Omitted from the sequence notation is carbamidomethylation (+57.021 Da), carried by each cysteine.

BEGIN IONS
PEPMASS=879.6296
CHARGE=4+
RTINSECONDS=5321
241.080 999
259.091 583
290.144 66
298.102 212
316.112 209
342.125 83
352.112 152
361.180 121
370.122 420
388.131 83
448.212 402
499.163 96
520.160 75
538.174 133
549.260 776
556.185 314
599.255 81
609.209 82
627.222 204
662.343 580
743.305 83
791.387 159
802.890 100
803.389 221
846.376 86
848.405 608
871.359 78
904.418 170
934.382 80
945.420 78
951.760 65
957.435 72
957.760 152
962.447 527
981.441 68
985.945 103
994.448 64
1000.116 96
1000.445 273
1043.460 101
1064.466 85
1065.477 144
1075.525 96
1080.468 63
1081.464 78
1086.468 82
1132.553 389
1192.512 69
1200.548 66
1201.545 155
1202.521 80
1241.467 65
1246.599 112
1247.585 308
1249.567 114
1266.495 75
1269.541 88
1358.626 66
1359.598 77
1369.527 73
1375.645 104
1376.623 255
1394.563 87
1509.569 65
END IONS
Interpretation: EEEEGAFGEHGSQGTYSDTKEN(+0.98)GINGELTSADR (confident)
PTMs: deamidation on N22 | Calculated monoisotopic mass: 3514.4880 Da | Mass error: +0.4 ppm | Intensity explained: 77% | Cleavages seen: 20 of 32 | Species: Rattus norvegicus | Neutral mass: 3514.489 Da
Assigned peaks: 241.08: b2-H2O | 259.09: b2 | 290.14: y2 | 298.10: internal EEG-H2O | 316.11: internal EEG | 361.18: y3 | 370.12: b3-H2O | 388.13: b3 | 448.21: y4 | 499.16: b4-H2O | 549.26: y5 | 556.19: b5-H2O | 627.22: b6-H2O | 662.34: y6 | 791.39: y7 | 803.39: y15 2+ | 848.41: y8 | 904.42: y17 2+ | 945.42: y9-NH3 | 957.76: y27 3+ | 962.45: y9 | 981.44: y28 3+ | 985.95: y18 2+ | 1000.45: y29 3+ | 1043.46: y30 3+ | 1075.53: y10 | 1086.47: y31 3+ | 1132.55: y11 | 1192.51: y23-NH3 2+ | 1241.47: b12-H2O | 1247.59: y12 | 1358.63: y13-H2O | 1359.60: y13-NH3 | 1369.53: b13-H2O | 1376.62: y13

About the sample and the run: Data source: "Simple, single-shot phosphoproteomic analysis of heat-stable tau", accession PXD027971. Species listed for the study: Macaca mulatta and Rattus norvegicus. Protein digestion was performed with trypsin. The instrument in this experiment was Q Exactive.